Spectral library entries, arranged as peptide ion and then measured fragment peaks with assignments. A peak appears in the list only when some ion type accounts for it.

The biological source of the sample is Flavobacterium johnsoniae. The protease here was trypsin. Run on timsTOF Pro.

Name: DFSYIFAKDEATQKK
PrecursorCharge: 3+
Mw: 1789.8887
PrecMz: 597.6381
masses: [235.1080, 263.1053, 275.2058, 350.1302, 358.2061, 465.7462, 474.2574, 495.1834, 509.7798, 510.2712, 511.2567, 559.2963, 575.3486, 583.3103, 704.3896, 721.3859, 756.4009, 819.4216, 838.4363, 955.4609, 1165.6208, 1278.7018, 1528.7982]
heights: [4, 8, 6, 4, 2, 3, 8, 4, 9, 6, 3, 3, 5, 23, 7, 15, 3, 18, 2, 3, 11, 25, 100]
ion: ["a2+", "b2+", "y2+", "b3+", "internal-TQK", "y8-NH3++", "y8++", "b4-H2O+", "y9++", "y13+++", "internal-FSYI", "y14+++", "y5+", "y10++", "y6+", "y12++", "y13-NH3++", "y7+", "y14++", "b8-NH3+", "y10+", "y11+", "y13+"]
Est. probability: 0.99

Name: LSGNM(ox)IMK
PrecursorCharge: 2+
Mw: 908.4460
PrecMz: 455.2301
masses: [259.1035, 278.1530, 391.2390, 491.2273, 519.2219, 568.3090, 615.2847, 632.3183, 645.3416, 709.3333, 732.3719, 796.3696]
heights: [17, 7, 11, 11, 8, 10, 9, 9, 5, 50, 46, 100]
ion: ["internal-SGN", "y2+", "y3+", "a5+", "b5+", "b6-CH4SO+", "b6-NH3+", "b6+", "y6-CH4SO+", "y6+", "y7-CH4SO+", "y7+"]
Est. probability: 0.98